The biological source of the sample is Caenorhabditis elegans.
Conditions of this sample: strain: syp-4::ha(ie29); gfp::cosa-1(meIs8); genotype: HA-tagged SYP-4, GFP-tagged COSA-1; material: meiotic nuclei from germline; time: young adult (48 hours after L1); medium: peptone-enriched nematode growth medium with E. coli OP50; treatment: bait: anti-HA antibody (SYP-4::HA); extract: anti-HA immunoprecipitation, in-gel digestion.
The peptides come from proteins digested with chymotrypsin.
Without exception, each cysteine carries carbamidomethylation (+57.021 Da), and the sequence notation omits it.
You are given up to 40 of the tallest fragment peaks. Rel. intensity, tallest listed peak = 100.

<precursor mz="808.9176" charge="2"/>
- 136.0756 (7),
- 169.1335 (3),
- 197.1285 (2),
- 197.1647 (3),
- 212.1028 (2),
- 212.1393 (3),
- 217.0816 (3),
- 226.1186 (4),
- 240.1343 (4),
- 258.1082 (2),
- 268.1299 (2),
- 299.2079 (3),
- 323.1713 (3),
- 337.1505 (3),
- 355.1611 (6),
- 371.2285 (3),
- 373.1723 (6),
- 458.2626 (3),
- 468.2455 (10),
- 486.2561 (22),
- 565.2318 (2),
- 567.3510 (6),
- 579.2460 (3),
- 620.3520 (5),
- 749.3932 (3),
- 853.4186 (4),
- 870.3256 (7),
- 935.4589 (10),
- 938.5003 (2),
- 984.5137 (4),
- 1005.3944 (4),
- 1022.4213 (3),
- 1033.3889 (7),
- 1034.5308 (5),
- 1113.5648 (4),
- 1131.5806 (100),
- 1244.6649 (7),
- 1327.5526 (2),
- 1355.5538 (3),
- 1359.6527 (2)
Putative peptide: DEKIPVGEEQGRLF
Match confidence: good, 90%
Also possible: none found
Calculated mass: 1615.8206 Da | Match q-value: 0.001 | Species: Caenorhabditis elegans | Observed mass: 1615.821 Da | Order not fixed by the main ion series: D1-K3, G7-E8, Q10-F14
Peak labels: {"169.1335": "int. PV-CO", "197.1285": "int. PV", "217.0816": "a2", "258.1082": "int. EQ", "355.1611": "b3-H2O", "371.2285": "int. EKI", "373.1723": "b3", "458.2626": "a4", "468.2455": "b4-H2O", "486.2561": "b4", "620.3520": "y5", "749.3932": "y6", "935.4589": "y8", "1034.5308": "y9", "1113.5648": "y10-H2O", "1131.5806": "y10", "1244.6649": "y11"}